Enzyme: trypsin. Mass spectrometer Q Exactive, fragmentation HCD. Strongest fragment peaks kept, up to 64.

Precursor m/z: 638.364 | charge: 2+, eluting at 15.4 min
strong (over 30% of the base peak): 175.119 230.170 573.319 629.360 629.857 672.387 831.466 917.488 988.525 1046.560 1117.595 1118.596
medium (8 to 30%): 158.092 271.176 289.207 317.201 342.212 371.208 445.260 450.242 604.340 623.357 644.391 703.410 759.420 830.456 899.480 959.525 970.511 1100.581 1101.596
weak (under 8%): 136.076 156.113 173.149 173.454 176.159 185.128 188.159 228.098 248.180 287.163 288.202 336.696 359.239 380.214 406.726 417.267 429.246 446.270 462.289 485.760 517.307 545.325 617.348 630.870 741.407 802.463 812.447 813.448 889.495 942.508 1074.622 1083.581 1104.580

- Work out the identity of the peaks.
    175.119 y1 +R
  288.202 y2 +L
  359.239 y3 +A
  446.270 y4 +S
  517.307 y5 +A
  604.340 y6 +S
  703.410 y7 +V
  831.466 y8 +Q
  959.525 y9 +Q
  317.201 b1 +[TMT6plex]-S
  445.260 b2 +Q
  573.319 b3 +Q
  672.387 b4 +V
  759.420 b5 +S
  830.456 b6 +A
  917.488 b7 +S
  988.525 b8 +A
  158.092 y1-NH3
  271.176 y2-NH3
  342.212 y3-NH3
  429.246 y4-NH3
  813.448 y8-H2O
  741.407 b5-H2O
  812.447 b6-H2O
  899.480 b7-H2O
  970.511 b8-H2O
  289.207 a1
  417.267 a2
  545.325 a3
  644.391 a4
  802.463 a6
  889.495 a7
  629.360 prec-H2O++
  185.128 internal-AL
  230.170 cleaved tag
  629.857 prec-H2O++ isotope

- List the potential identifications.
  - [TMT6plex]-SQQVSASALR, probability 99%